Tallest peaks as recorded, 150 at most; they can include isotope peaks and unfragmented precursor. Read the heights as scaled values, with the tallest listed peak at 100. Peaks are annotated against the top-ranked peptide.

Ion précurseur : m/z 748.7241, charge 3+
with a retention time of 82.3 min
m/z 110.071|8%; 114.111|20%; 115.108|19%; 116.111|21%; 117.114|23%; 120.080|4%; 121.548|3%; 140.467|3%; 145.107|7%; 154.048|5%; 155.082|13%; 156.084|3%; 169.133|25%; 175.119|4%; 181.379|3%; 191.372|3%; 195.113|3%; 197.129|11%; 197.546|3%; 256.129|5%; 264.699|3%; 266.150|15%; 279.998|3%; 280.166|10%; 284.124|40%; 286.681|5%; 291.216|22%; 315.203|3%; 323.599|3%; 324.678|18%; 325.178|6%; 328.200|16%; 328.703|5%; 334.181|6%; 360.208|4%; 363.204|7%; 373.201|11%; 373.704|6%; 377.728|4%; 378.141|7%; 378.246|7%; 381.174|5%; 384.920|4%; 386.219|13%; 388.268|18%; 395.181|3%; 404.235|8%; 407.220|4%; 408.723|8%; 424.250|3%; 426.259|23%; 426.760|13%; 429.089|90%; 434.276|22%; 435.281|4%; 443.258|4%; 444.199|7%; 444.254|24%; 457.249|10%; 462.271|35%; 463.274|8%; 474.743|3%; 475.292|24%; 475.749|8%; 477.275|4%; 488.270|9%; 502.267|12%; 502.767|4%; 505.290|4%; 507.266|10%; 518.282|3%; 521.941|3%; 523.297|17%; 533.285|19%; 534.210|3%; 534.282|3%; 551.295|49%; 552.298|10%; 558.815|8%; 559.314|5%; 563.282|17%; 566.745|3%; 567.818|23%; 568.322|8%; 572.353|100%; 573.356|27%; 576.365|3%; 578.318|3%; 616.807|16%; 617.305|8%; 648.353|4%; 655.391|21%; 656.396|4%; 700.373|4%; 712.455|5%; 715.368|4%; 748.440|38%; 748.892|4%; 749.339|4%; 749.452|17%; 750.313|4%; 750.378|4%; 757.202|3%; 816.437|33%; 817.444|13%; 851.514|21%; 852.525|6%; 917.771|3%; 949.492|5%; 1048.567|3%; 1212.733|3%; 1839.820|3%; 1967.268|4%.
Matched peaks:
* 114.111 = reporter ion
* 115.108 = reporter ion
* 116.111 = reporter ion
* 117.114 = reporter ion
* 120.080 = immonium F
* 145.107 = whole tag
* 155.082 = internal PG
* 156.084 = internal PG isotope
* 169.133 = internal PV-CO
* 195.113 = internal PP
* 197.129 = internal PV
* 266.150 = internal PPA
* 284.124 = internal PGE
* 286.681 = y4^2+
* 291.216 = y1
* 328.200 = y5-H3PO4^2+
* 328.703 = y5-H3PO4^2+ isotope
* 363.204 = internal PPAP
* 377.728 = y6-H3PO4^2+
* 378.141 = internal PVT[+79.9663]
* 378.246 = y2
* 381.174 = internal PGEP
* 386.219 = b3-H2O
* 404.235 = b3
* 426.259 = y7-H3PO4^2+
* 426.760 = y7-H3PO4^2+ isotope
* 462.271 = internal PPAPV
* 463.274 = internal PPAPV isotope
* 475.292 = y3
* 523.297 = a4
* 533.285 = b4-H2O
* 534.282 = b4-H2O isotope
* 551.295 = b4
* 552.298 = b4 isotope
* 567.818 = y10-H3PO4^2+
* 568.322 = y10-H3PO4^2+ isotope
* 572.353 = y4
* 573.356 = y4 isotope
* 616.807 = y10^2+
* 617.305 = y10^2+ isotope
* 648.353 = b5
* 655.391 = y5-H3PO4
* 656.396 = y5-H3PO4 isotope
* 750.378 = y13^2+
* 816.437 = b7
* 817.444 = b7 isotope
* 851.514 = y7-H3PO4
* 852.525 = y7-H3PO4 isotope
* 949.492 = y7
Interpretation: [+144.1021]-ASTFPPAPVPGEPVT[+79.9663]PPSK[+144.1021] - 0.99
PTMs: an iTRAQ 4-plex tag on the N-terminus, phosphorylation on T15 and an iTRAQ 4-plex tag on K19
Molecular formula: C95[13C]6H159N22[15N]2O31P
Mass error: +1.0 ppm
Protein: KICSTOR complex protein SZT2 (SZT2, Q5T011)
Position in protein: 2420-2438
Organism: Homo sapiens
Precursor neutral mass: 2243.150 Da

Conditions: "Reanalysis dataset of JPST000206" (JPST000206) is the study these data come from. Sample: Homo sapiens. IMAC phosphopeptide enrichment, iTRAQ labelling (metastatic 116/117, parent 114/115), SCX fractionation, reversed-phase LC-MS/MS on LTQ Orbitrap Velos with HCD or CID fragmentation. Protease: trypsin. The instrument used was LTQ Orbitrap Velos.